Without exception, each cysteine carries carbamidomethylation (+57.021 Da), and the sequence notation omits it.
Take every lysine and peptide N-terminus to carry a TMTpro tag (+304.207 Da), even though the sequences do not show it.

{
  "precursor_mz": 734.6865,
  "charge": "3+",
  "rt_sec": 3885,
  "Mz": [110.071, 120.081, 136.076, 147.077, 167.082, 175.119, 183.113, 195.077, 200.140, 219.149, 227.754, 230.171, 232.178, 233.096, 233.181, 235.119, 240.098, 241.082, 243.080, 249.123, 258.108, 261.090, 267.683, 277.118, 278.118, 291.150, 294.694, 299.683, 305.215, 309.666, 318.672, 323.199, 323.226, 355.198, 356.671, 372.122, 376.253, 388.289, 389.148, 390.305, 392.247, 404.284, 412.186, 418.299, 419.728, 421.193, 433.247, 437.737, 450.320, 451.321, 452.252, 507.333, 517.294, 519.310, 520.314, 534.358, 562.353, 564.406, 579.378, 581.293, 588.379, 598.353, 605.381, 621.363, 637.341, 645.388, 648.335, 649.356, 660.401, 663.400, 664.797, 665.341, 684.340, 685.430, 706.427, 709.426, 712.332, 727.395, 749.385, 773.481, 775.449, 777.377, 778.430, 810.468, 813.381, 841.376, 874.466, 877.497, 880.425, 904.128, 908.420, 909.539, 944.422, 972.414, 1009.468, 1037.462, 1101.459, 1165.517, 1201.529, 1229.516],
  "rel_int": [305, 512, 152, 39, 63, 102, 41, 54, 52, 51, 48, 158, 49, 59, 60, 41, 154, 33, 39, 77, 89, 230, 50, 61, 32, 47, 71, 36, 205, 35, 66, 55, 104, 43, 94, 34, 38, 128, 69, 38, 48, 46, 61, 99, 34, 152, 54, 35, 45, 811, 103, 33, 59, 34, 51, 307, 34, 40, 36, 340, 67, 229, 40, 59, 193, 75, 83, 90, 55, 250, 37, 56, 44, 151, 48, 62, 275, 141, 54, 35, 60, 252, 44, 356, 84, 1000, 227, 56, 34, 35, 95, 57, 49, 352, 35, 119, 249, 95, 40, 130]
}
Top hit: M[+15.9949]EMEMEQVFEM[+15.9949]K
P(correct): 0.99
Modified residues: oxidation on M1 and oxidation on M11; Calculated monoisotopic mass: 2201.0374 Da; Mass error: +0.1 ppm; Matched intensity: 59%; Taxon: Homo sapiens; Stretches of unproven order: none
Peak identities:
451.32 → y1
598.35 → y2
299.68 → y2++
727.40 → y3
874.47 → y4
437.74 → y4++
452.25 → b1
581.29 → b2
712.33 → b3
841.38 → b4
972.41 → b5
1101.46 → b6
1229.52 → b7
534.36 → y2-CH4SO
267.68 → y2-CH4SO++
663.40 → y3-CH4SO
355.20 → y3-H2O++
810.47 → y4-CH4SO
909.54 → y5-CH4SO
517.29 → b2-CH4SO
648.34 → b3-CH4SO
777.38 → b4-CH4SO
908.42 → b5-CH4SO
1037.46 → b6-CH4SO
1165.52 → b7-CH4SO
684.34 → a3
813.38 → a4
944.42 → a5
1201.53 → a7
389.15 → internal-MEQ
120.08 → immonium F
305.22 → intact tag

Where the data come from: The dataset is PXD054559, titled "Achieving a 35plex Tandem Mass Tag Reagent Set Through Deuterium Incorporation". The sample comes from Homo sapiens. Cleaved with trypsin. Fragmented by HCD.